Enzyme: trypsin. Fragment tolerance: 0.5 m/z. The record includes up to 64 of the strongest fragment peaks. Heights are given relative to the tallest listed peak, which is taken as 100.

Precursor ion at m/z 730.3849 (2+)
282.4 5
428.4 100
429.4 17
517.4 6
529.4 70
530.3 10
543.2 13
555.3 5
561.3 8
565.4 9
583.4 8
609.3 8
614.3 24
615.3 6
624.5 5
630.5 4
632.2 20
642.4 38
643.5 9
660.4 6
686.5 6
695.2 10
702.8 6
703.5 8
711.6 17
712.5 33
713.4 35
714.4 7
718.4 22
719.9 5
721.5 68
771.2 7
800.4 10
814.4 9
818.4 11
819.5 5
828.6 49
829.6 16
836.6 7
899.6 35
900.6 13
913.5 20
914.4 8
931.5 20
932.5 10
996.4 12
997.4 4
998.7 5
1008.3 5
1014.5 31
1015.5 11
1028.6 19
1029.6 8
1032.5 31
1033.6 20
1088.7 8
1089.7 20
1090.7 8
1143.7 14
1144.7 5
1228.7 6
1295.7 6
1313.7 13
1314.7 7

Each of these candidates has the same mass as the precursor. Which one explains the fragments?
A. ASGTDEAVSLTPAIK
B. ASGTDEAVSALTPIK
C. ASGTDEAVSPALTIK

Answer A: ASGTDEAVSLTPAIK. How many b and y ions does each candidate match? 14 for A, 10 for B and 10 for C.

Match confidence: confident
Marked peaks: 428.4 [y4], 529.4 [y5], 642.4 [y6], 828.6 [y8], 899.6 [y9], 1028.6 [y10], 1143.7 [y11], 695.2 [y14^2], 561.3 [b6], 632.2 [b7], 818.4 [b9], 931.5 [b10], 1032.5 [b11], 1313.7 [b14], 624.5 [y6-18], 543.2 [b6-18], 614.3 [b7-18], 713.4 [b8-18], 800.4 [b9-18], 913.5 [b10-18], 1014.5 [b11-18], 1295.7 [b14-18], 721.5 [precursor-18^2], 429.4 [y4+i], 530.3 [y5+i], 615.3 [b7-18+i], 643.5 [y6+i], 714.4 [b8-18+i], 819.5 [b9+i], 829.6 [y8+i], 900.6 [y9+i], 914.4 [b10-18+i], 932.5 [b10+i], 1015.5 [b11-18+i], 1029.6 [y10+i], 1033.6 [b11+i], 1144.7 [y11+i], 1314.7 [b14+i]